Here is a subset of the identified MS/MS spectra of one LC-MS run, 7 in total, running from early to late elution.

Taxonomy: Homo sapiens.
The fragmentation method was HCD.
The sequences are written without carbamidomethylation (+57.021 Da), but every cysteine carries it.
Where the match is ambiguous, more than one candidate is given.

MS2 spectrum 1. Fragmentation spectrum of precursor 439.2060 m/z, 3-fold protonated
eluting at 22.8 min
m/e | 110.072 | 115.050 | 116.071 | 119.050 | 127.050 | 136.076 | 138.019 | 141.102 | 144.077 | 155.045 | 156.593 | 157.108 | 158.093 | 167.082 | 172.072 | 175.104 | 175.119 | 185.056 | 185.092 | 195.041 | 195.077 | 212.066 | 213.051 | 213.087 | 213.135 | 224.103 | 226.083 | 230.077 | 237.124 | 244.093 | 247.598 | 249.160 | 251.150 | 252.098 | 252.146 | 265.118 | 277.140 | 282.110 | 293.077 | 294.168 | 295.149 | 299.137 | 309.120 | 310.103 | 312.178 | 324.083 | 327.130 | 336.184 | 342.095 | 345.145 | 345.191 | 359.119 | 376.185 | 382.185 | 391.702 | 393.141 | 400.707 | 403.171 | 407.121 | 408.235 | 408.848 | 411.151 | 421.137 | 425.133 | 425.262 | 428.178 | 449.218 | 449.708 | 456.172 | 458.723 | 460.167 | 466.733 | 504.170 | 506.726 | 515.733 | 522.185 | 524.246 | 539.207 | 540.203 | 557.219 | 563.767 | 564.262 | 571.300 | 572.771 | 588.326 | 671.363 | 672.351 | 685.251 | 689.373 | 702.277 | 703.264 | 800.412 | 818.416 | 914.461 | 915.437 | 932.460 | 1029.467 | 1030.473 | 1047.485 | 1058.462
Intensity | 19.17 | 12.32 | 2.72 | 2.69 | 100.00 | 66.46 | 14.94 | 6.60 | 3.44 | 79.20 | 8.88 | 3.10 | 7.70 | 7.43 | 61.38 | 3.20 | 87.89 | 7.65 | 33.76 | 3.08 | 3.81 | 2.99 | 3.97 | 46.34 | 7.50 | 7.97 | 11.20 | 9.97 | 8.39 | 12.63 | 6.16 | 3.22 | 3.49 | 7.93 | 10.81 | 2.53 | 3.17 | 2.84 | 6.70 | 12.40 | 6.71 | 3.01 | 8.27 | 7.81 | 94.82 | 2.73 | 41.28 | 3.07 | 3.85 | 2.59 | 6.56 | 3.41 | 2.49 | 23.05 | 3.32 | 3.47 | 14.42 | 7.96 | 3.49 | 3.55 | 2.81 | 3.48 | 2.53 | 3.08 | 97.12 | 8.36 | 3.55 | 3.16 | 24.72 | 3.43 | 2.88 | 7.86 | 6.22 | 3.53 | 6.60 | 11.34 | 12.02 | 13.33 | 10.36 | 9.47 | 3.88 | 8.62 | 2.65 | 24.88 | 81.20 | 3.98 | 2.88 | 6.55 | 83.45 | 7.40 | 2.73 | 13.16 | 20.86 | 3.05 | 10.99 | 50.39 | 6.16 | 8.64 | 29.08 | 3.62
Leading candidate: GNPDNETYLHR, 99%
Mods: none
Elemental formula: C55H82N18O20
Calculated monoisotopic mass: 1314.5953 Da
Precursor mass error: +0.7 ppm
Bond coverage: 9 of 10
Peak labels:
mz,ion
175.119,y(1)
312.178,y(2)
156.593,y(2)++
425.262,y(3)
213.135,y(3)++
588.326,y(4)
689.373,y(5)
345.191,y(5)++
818.416,y(6)
932.460,y(7)
466.733,y(7)++
1047.485,y(8)
524.246,y(8)++
572.771,y(9)++
382.185,y(9)+++
172.072,b(2)
157.108,y(1)-H2O
158.093,y(1)-NH3
294.168,y(2)-H2O
295.149,y(2)-NH3
408.235,y(3)-NH3
571.300,y(4)-NH3
671.363,y(5)-H2O
672.351,y(5)-NH3
336.184,y(5)-H2O++
800.412,y(6)-H2O
400.707,y(6)-H2O++
915.437,y(7)-NH3
1029.467,y(8)-H2O
515.733,y(8)-NH3++
563.767,y(9)-H2O++
564.262,y(9)-NH3++
155.045,b(2)-NH3
252.098,b(3)-NH3
144.077,a(2)
185.092,PD-CO internal
213.087,PD internal
226.083,NE-H2O internal
230.077,DN internal
237.124,TY-CO internal
244.093,NE internal
251.150,LH internal
265.118,TY internal
327.130,NPD internal
359.119,DNE internal
456.172,PDNE internal
460.167,DNET internal
557.219,PDNET internal
110.072,imm(H)
136.076,imm(Y)

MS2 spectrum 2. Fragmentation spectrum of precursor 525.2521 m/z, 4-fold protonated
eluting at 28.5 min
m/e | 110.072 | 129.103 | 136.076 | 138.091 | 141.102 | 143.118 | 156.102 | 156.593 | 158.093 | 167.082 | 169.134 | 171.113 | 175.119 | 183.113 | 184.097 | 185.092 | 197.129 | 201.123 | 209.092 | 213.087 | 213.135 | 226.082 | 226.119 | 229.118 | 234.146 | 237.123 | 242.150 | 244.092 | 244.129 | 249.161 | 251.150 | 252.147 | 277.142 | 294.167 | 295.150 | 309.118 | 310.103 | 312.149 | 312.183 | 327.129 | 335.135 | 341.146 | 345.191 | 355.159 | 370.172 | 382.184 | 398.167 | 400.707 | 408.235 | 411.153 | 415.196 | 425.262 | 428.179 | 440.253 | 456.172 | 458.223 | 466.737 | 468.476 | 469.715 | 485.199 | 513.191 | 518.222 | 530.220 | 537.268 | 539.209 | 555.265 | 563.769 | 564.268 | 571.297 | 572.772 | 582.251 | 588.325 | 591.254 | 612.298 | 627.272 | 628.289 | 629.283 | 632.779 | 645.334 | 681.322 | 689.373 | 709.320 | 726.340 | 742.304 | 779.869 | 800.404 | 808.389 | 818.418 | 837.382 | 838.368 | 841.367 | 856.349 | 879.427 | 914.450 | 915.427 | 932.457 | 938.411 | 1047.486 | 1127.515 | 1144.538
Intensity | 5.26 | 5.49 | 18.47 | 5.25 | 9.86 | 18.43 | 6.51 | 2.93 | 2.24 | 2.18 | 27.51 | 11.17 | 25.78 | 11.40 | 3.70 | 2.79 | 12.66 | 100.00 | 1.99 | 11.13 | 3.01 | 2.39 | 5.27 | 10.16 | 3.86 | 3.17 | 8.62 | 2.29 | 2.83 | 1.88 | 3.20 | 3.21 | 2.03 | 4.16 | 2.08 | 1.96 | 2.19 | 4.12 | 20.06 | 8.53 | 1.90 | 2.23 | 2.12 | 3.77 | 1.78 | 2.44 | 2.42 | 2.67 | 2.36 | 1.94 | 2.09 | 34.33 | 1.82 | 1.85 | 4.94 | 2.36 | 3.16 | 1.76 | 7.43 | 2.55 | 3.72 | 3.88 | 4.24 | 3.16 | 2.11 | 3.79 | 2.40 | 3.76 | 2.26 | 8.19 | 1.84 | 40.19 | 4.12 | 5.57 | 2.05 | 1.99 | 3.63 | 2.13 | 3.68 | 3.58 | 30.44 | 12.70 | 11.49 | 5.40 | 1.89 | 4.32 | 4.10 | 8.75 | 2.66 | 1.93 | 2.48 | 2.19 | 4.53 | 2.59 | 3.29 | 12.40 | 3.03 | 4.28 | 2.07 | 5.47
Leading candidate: DLPVDKDGNPDNETYLHR, 99%
Mods: none
Elemental formula: C89H136N26O33
Calculated monoisotopic mass: 2096.9763 Da
Precursor mass error: +1.4 ppm
Bond coverage: 11 of 17
Peak labels:
mz,ion
175.119,y(1)
156.593,y(2)++
425.262,y(3)
213.135,y(3)++
588.325,y(4)
689.373,y(5)
345.191,y(5)++
818.418,y(6)
932.457,y(7)
466.737,y(7)++
1047.486,y(8)
1144.538,y(9)
572.772,y(9)++
382.184,y(9)+++
779.869,y(13)++
229.118,b(2)
158.093,y(1)-NH3
294.167,y(2)-H2O
295.150,y(2)-NH3
408.235,y(3)-NH3
571.297,y(4)-NH3
800.404,y(6)-H2O
400.707,y(6)-H2O++
914.450,y(7)-H2O
915.427,y(7)-NH3
458.223,y(7)-NH3++
1127.515,y(9)-NH3
563.769,y(9)-H2O++
201.123,a(2)
169.134,PV-CO internal
185.092,PD-CO internal
197.129,PV internal
213.087,PD internal
226.082,NE-H2O internal
244.092,NE internal
244.129,DK internal
251.150,LH internal
327.129,NPD internal
415.196,KDGN internal
440.253,PVDK internal
456.172,PDNE internal
612.298,PVDKDG internal
110.072,imm(H)
136.076,imm(Y)
Looks chimeric with: GLAVNM[Oxidation]VDSK/2 at m/z 525.27, with b(2) 171.113, y(2) 234.146, b(3) 242.150, y(6) 709.320, y(7) 808.389, y(8) 879.427

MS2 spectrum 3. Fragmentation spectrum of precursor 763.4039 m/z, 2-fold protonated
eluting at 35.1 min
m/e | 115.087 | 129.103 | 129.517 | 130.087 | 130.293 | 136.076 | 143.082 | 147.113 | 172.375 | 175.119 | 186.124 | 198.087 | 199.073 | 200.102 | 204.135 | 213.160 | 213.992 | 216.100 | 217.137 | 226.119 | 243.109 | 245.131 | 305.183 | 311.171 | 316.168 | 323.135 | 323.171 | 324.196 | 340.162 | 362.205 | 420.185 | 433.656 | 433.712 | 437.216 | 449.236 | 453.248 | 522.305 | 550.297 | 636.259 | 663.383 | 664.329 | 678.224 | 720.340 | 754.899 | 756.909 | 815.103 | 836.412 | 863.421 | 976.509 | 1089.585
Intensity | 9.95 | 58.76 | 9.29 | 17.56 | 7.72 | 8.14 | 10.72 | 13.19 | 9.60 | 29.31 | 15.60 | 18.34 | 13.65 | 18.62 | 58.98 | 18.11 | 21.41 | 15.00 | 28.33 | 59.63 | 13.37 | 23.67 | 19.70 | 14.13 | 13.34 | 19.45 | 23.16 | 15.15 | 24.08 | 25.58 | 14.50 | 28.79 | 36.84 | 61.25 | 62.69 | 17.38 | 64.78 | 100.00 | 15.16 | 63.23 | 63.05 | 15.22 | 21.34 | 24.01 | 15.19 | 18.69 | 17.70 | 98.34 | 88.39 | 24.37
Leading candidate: PPQNLIAQSQSGTGK, 99%
Mods: none
Elemental formula: C64H108N20O23
Calculated monoisotopic mass: 1524.7896 Da
Precursor mass error: +2.4 ppm
Bond coverage: 10 of 14
Peak labels:
mz,ion
147.113,y(1)
204.135,y(2)
305.183,y(3)
362.205,y(4)
449.236,y(5)
664.329,y(7)
863.421,y(9)
976.509,y(10)
1089.585,y(11)
323.171,b(3)
437.216,b(4)
550.297,b(5)
663.383,b(6)
129.103,y(1)-H2O
130.087,y(1)-NH3
186.124,y(2)-H2O
420.185,b(4)-NH3
522.305,a(5)
754.899,p-NH3++
198.087,QS-H2O internal
200.102,AQ internal
216.100,QS internal
226.119,PQ internal
243.109,QN internal
340.162,PQN internal
453.248,PQNL internal

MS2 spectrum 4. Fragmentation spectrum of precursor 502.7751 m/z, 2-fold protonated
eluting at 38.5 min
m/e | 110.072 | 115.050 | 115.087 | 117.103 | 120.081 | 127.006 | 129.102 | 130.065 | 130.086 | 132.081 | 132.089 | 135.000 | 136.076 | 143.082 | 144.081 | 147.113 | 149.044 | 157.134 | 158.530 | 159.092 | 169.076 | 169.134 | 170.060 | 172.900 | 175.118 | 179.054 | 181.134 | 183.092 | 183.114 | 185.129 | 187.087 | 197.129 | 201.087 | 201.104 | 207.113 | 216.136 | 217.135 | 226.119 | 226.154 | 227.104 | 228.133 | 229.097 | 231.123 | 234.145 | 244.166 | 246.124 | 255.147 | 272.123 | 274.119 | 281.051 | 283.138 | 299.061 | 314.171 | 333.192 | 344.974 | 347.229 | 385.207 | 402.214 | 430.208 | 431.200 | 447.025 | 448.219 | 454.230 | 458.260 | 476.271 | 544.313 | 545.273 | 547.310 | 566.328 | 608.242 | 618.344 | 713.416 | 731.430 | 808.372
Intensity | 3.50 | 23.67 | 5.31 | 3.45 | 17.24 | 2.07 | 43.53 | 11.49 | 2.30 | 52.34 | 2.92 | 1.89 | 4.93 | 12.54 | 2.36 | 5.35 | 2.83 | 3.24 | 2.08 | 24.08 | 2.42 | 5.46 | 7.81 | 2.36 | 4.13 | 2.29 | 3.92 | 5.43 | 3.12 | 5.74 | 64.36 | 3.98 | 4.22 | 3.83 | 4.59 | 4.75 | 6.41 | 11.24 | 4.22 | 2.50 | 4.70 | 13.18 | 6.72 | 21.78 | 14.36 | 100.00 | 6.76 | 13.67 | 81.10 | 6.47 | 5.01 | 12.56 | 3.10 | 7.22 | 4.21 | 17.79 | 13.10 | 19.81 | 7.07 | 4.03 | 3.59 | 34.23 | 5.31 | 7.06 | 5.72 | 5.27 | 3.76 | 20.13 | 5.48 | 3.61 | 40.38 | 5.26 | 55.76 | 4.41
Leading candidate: SWLAAELSK, 99%
Mods: none
Elemental formula: C46H73N11O14
Calculated monoisotopic mass: 1003.5338 Da
Precursor mass error: +1.8 ppm
Bond coverage: 7 of 8
Peak labels:
mz,ion
147.113,y(1)
234.145,y(2)
347.229,y(3)
476.271,y(4)
547.310,y(5)
618.344,y(6)
731.430,y(7)
274.119,b(2)
129.102,y(1)-H2O
130.086,y(1)-NH3
216.136,y(2)-H2O
458.260,y(4)-H2O
713.416,y(7)-H2O
246.124,a(2)
115.087,AA-CO internal
143.082,AA internal
157.134,LA-CO internal
185.129,LA internal
201.087,AE internal
272.123,AAE internal
314.171,AEL internal
385.207,LAAE internal
159.092,imm(W)

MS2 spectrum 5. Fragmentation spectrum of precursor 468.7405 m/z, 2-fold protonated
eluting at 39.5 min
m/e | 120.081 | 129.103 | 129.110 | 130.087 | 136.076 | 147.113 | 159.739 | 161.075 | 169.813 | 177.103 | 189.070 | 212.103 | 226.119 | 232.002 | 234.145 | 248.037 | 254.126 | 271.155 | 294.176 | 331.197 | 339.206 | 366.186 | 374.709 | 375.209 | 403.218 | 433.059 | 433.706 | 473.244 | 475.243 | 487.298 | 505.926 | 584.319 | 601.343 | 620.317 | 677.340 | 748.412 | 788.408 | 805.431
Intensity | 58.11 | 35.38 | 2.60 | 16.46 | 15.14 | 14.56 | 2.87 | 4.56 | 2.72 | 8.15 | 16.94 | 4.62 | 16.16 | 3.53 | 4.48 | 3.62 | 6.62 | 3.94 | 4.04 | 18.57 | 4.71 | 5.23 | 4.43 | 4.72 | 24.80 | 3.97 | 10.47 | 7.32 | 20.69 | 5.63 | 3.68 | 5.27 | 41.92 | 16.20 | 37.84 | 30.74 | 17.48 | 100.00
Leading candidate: MGFNRPSK, 99%
Mods: none
Elemental formula: C40H65N13O11S
Calculated monoisotopic mass: 935.4647 Da
Precursor mass error: +1.8 ppm
Bond coverage: 7 of 7
Peak labels:
mz,ion
147.113,y(1)
234.145,y(2)
331.197,y(3)
487.298,y(4)
601.343,y(5)
748.412,y(6)
374.709,y(6)++
805.431,y(7)
403.218,y(7)++
189.070,b(2)
129.103,y(1)-H2O
130.087,y(1)-NH3
584.319,y(5)-NH3
788.408,y(7)-NH3
161.075,a(2)
475.243,GFNR internal
120.081,imm(F)

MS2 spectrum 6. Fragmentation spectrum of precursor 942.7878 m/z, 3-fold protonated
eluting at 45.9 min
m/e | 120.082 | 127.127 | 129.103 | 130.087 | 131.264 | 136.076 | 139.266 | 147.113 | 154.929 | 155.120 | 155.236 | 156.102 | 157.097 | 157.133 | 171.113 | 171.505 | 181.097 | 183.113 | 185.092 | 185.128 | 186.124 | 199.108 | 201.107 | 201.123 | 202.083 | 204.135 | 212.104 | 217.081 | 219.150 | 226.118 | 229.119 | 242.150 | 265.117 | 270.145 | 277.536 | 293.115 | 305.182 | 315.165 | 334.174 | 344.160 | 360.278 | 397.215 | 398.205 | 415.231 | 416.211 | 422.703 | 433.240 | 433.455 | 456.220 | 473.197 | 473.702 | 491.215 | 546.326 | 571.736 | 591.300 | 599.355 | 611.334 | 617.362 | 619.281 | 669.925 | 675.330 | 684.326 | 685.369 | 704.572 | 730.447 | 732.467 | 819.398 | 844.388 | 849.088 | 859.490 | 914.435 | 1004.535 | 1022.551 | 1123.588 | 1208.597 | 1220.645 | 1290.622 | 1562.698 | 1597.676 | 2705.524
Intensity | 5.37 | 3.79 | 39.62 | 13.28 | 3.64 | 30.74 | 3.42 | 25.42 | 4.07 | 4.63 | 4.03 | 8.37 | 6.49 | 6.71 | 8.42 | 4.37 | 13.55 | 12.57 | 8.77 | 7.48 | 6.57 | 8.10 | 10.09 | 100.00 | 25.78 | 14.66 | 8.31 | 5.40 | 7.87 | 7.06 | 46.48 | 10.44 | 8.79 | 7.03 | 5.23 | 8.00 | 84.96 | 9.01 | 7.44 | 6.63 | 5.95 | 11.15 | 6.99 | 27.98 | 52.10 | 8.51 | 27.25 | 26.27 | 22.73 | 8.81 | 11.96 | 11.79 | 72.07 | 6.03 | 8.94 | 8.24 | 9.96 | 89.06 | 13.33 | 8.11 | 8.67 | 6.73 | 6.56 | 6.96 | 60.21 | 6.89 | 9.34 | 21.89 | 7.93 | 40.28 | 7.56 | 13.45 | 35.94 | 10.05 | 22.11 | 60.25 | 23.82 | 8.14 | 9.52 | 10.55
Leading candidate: EPSDRYPQCLCLSPTYELALQTGK, 90%
Mods: only the fixed ones
Elemental formula: C122H192N32O41S2
Calculated monoisotopic mass: 2825.3364 Da
Precursor mass error: +1.8 ppm
Bond coverage: 10 of 23
Taxon: Homo sapiens
Peak labels:
mz,ion
147.113,y(1)
204.135,y(2)
305.182,y(3)
433.240,y(4)
546.326,y(5)
617.362,y(6)
730.447,y(7)
859.490,y(8)
1022.551,y(9)
1220.645,y(11)
129.103,y(1)-H2O
130.087,y(1)-NH3
186.124,y(2)-H2O
415.231,y(4)-H2O
416.211,y(4)-NH3
599.355,y(6)-H2O
1004.535,y(9)-H2O
199.108,a(2)
157.097,PS-CO internal
157.133,LA-CO internal
183.113,LS-H2O internal
185.092,PS internal
185.128,LA internal
201.123,LS internal
226.118,PQ internal
242.150,LQ internal
265.117,TY internal
293.115,YE internal
456.220,PSDR internal
491.215,PTYE internal
619.281,PSDRY internal
136.076,imm(Y)

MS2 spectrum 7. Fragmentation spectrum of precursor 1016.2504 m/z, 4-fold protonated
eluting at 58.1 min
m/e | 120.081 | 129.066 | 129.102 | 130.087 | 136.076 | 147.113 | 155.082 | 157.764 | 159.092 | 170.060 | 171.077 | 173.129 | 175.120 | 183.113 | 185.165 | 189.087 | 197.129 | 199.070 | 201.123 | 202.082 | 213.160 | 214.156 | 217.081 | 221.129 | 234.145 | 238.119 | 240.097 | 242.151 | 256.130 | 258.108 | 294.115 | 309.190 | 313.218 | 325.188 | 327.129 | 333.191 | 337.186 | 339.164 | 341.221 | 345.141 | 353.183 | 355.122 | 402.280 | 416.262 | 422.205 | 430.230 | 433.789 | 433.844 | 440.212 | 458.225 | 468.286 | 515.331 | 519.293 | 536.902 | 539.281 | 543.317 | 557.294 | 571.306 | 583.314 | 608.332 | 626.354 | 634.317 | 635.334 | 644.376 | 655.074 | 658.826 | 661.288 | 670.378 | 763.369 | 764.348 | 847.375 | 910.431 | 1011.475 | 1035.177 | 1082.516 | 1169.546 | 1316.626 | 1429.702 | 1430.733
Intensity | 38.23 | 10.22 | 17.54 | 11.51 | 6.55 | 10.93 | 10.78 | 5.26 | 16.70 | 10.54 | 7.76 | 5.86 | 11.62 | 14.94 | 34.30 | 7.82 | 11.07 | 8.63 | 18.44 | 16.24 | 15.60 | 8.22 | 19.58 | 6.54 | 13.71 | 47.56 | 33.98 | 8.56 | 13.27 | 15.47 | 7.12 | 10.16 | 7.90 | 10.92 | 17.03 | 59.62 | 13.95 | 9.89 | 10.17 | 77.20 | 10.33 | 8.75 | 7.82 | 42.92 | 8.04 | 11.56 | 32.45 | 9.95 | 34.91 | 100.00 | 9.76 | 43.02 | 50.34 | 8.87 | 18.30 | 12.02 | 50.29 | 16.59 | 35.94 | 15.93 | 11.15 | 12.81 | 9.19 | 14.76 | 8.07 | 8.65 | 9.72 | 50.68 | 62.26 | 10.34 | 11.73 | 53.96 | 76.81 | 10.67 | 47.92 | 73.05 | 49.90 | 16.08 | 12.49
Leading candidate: [Acetyl]-QGHQDQSIRIQRMLPRNCQMLLFSATFEDSVWK, 90%
Mods: acetylation on the N-terminus
Elemental formula: C176H277N53O52S3
Calculated monoisotopic mass: 4060.9822 Da
Precursor mass error: -2.4 ppm
Bond coverage: 12 of 32
Peak labels:
mz,ion
147.113,y(1)
333.191,y(2)
519.293,y(4)
634.317,y(5)
763.369,y(6)
910.431,y(7)
1011.475,y(8)
1082.516,y(9)
1169.546,y(10)
1316.626,y(11)
1429.702,y(12)
171.077,b(1)
129.102,y(1)-H2O
130.087,y(1)-NH3
658.826,b(11)-NH3++
120.081,imm(F)
159.092,imm(W)